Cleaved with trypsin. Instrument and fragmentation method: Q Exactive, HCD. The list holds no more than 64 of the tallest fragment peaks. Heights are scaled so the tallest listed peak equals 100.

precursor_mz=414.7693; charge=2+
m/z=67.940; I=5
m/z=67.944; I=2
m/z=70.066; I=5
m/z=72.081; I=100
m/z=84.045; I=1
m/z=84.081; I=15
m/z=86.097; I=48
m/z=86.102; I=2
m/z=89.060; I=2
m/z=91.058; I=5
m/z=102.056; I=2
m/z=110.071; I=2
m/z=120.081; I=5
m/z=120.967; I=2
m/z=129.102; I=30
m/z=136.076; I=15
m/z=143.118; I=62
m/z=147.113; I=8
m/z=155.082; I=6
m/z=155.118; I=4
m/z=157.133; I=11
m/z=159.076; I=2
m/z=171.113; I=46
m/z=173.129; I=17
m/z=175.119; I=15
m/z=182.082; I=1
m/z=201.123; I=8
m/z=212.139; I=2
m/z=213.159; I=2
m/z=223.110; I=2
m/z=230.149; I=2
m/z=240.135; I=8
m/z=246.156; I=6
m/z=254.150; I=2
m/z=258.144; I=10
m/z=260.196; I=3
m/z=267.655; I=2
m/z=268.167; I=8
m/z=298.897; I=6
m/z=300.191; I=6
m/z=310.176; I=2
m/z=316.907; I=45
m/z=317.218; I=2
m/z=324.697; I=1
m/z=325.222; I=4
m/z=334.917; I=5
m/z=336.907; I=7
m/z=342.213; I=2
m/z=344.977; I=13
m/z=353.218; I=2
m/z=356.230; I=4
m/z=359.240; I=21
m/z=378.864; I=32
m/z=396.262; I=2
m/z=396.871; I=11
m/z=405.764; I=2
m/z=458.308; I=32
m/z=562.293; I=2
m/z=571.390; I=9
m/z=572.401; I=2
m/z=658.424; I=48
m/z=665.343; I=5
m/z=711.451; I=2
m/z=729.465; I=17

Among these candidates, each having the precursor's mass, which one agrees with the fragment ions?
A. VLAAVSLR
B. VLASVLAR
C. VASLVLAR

Candidate C, VASLVLAR. The matched b and y ions number 3 for A, 6 for B and 9 for C.

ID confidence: almost certain
Explained peaks: 175.12 y1 | 246.16 y2 | 359.24 y3 | 458.31 y4 | 571.39 y5 | 658.42 y6 | 729.47 y7 | 171.11 b2 | 258.14 b3 | 342.21 y3-NH3 | 711.45 y7-H2O | 356.23 y7-H2O^2 | 240.14 b3-H2O | 353.22 b4-H2O | 143.12 a2 | 230.15 a3 | 405.76 p-H2O^2 | 159.08 int(AS) | 173.13 int(SL-CO) | 201.12 int(SL) | 213.16 int(LV) | 300.19 int(SLV) | 72.08 V immonium | 86.10 L/I immonium